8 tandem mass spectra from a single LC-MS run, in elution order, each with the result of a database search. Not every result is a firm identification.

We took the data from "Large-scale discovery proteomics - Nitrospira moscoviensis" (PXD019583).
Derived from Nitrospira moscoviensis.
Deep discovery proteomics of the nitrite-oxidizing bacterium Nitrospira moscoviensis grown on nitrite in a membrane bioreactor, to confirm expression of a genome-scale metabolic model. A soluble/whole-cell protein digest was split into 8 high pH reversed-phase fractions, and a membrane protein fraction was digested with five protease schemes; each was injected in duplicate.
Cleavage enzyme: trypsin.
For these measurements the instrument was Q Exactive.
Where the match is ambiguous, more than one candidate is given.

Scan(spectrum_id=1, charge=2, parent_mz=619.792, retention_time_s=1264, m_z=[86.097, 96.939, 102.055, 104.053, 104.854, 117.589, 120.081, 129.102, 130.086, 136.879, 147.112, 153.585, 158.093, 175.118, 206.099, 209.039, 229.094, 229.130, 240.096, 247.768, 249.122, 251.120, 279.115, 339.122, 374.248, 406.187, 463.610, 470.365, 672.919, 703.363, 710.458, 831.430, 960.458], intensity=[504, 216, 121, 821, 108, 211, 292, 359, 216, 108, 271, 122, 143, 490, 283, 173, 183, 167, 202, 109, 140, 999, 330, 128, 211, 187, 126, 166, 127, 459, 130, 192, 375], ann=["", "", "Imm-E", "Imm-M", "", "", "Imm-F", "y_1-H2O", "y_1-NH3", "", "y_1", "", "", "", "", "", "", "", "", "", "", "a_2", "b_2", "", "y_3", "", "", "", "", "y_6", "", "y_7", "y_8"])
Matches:
#1 MFEQAEEARK [99%]

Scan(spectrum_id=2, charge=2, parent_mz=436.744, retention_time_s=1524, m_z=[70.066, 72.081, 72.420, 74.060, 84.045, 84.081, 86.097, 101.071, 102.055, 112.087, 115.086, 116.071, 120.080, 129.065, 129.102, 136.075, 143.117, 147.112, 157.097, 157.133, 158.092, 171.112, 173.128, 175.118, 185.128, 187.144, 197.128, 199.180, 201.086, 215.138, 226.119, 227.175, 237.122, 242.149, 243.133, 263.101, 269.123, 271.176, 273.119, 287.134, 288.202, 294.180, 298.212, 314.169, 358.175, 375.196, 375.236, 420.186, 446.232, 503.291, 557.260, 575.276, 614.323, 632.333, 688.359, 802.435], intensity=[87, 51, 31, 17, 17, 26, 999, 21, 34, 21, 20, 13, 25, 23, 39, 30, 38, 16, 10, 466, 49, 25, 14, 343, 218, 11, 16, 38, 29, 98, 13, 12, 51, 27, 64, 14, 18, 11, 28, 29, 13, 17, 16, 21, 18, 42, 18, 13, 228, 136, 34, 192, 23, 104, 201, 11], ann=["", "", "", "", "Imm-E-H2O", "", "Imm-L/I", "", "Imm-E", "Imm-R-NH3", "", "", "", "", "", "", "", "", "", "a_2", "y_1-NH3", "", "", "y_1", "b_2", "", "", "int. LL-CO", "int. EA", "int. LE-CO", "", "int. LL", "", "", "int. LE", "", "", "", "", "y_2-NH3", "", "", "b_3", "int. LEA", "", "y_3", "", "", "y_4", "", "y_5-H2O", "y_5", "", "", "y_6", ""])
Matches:
#1 ALLEAAER [99%]
Another precursor seems to contribute: AGLEGASLR [z=2] - 129.065: b_2, 242.149: b_3, 288.202: y_2, 375.236: y_3, 503.291: y_5, 632.333: y_6, 802.435: y_8

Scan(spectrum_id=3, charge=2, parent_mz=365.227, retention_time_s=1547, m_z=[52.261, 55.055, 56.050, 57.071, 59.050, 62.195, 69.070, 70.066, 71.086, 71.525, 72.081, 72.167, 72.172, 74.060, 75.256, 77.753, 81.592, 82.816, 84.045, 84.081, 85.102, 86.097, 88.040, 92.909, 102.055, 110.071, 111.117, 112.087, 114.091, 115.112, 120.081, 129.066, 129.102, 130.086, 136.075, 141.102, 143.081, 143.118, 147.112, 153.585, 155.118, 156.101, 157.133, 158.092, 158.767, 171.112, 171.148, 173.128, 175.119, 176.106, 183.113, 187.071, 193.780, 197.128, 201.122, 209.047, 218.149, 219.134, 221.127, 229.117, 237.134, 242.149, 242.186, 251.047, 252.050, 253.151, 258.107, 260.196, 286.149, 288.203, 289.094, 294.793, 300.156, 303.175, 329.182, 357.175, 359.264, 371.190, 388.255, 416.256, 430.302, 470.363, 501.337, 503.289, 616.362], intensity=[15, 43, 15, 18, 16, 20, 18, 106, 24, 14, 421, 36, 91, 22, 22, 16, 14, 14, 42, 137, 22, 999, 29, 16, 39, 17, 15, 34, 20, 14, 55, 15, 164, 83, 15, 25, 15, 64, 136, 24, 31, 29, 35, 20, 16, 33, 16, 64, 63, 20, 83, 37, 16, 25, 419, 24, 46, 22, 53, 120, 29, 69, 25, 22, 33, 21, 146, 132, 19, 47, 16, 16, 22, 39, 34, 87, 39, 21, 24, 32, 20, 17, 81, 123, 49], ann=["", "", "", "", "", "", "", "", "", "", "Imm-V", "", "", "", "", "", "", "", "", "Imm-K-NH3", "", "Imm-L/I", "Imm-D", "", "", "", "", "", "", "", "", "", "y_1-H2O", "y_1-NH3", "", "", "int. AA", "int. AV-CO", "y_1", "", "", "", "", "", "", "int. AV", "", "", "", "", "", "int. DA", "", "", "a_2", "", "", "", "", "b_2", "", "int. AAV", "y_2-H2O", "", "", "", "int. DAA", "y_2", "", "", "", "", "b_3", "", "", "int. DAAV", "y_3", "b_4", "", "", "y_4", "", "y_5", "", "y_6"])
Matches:
#1 LDAAVLK [99%]

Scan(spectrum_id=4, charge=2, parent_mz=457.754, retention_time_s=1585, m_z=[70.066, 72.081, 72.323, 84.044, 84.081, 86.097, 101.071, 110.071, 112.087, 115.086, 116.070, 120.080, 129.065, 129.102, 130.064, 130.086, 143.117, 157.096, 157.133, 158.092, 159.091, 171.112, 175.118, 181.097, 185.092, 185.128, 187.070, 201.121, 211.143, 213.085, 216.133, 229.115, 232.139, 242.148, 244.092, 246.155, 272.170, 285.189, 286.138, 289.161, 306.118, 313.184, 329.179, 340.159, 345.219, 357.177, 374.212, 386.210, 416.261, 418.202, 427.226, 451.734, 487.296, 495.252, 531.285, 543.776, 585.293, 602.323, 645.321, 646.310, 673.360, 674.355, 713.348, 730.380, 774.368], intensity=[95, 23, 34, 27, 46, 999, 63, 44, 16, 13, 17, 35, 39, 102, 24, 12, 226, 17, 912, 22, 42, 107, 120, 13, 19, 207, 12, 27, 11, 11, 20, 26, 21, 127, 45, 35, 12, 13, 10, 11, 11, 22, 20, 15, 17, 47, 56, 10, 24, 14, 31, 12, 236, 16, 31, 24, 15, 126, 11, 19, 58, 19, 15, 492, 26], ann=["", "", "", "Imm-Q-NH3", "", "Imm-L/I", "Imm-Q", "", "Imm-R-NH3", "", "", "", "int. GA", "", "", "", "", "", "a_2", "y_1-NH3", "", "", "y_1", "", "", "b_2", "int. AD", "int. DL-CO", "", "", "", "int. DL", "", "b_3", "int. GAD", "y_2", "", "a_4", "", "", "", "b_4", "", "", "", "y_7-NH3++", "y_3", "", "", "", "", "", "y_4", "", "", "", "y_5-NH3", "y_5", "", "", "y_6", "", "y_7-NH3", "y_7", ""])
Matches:
#1 ALGADLQAR [99%]
Another precursor seems to contribute: GLDPSKQDDAIGR [z=3] - 171.112: b_2, 232.139: y_2, 286.138: b_3, 416.261: y_4, 531.285: y_5, 646.310: y_6, 774.368: y_7

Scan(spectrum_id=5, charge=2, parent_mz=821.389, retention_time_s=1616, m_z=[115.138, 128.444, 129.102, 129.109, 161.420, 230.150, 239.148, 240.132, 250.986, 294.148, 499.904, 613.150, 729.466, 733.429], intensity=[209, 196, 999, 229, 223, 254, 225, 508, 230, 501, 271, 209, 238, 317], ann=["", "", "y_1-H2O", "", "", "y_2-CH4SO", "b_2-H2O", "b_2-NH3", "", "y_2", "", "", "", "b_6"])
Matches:
#1 KQYTLVGQDEADM(+15.99)K [60%]

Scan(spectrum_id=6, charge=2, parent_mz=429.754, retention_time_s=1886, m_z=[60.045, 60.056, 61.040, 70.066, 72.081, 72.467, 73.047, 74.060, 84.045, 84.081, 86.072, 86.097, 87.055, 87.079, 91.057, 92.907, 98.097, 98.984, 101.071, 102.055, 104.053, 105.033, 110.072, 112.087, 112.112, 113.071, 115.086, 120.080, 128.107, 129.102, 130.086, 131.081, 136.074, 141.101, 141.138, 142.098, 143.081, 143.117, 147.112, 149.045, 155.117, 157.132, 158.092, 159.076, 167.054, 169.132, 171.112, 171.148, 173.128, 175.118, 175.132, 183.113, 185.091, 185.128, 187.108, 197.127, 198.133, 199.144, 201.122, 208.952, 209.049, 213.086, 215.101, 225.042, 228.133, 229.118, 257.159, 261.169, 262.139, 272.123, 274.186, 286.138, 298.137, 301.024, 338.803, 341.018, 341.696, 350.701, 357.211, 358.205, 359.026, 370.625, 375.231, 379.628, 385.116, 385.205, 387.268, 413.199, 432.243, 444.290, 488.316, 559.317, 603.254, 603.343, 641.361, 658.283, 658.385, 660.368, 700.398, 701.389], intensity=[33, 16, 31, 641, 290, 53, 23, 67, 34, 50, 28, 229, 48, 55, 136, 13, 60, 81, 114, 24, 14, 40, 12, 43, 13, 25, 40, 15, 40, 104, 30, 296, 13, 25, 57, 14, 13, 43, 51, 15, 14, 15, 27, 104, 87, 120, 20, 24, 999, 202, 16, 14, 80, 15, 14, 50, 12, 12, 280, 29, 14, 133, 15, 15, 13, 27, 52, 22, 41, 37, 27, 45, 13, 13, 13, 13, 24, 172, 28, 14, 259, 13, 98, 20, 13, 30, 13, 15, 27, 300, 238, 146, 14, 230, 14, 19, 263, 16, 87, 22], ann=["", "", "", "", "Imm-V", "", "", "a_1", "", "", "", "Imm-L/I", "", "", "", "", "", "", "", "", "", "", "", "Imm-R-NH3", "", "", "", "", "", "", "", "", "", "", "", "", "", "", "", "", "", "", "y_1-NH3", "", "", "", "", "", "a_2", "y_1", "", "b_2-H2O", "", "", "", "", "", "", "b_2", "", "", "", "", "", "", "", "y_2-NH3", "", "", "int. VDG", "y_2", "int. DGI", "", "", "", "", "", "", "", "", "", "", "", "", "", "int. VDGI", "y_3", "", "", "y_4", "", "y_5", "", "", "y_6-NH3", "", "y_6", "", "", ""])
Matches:
#1 TVVDGIVR [99%]
Another precursor seems to contribute: SAPDLSLR [z=2] - 159.076: b_2, 375.231: y_3, 488.316: y_4, 603.343: y_5, 700.398: y_6

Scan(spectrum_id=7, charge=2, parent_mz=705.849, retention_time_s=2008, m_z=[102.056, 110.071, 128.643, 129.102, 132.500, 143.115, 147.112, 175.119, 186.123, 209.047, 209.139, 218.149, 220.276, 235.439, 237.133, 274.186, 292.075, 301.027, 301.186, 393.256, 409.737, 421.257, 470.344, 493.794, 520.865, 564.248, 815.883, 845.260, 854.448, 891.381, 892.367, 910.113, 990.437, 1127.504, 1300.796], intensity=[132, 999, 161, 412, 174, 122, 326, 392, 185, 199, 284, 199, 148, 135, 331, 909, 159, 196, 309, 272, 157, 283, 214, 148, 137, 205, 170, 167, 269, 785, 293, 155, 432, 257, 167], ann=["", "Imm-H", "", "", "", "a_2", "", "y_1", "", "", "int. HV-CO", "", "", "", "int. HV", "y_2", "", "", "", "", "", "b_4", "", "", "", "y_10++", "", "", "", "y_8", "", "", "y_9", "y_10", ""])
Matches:
#1 GLIHVSDDGQDVR [90%]

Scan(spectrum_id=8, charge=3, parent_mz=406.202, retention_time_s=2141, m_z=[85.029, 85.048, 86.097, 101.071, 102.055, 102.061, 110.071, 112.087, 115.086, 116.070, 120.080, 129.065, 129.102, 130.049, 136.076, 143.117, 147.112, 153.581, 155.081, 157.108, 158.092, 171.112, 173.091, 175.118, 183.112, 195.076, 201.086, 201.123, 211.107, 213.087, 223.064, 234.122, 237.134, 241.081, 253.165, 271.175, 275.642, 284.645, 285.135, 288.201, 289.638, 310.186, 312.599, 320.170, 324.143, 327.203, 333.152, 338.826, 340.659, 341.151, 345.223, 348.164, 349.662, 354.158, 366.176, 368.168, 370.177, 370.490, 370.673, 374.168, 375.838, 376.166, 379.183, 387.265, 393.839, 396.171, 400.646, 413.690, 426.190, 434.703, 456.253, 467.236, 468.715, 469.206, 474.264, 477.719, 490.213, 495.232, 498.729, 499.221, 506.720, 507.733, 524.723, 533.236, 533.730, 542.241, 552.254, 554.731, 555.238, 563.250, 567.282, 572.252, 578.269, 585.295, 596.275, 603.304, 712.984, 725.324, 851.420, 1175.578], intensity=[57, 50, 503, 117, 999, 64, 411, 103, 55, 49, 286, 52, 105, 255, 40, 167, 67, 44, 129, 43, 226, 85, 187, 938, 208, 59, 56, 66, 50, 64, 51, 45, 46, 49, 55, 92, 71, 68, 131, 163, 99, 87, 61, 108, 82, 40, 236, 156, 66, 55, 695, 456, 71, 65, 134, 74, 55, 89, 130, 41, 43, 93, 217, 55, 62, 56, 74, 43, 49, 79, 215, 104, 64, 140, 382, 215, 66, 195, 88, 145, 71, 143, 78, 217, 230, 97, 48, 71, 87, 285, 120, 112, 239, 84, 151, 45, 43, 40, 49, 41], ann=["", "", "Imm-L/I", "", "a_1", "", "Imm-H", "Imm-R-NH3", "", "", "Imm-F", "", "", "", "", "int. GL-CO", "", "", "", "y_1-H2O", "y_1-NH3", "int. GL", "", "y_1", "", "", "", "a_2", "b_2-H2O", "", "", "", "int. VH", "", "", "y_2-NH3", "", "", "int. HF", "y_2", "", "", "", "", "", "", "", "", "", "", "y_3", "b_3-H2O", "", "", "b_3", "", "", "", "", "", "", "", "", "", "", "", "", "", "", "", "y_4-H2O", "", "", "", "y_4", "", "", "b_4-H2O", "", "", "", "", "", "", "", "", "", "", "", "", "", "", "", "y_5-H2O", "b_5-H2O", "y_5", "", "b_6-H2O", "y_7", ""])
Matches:
#1 EVHFTEEGLR [99%]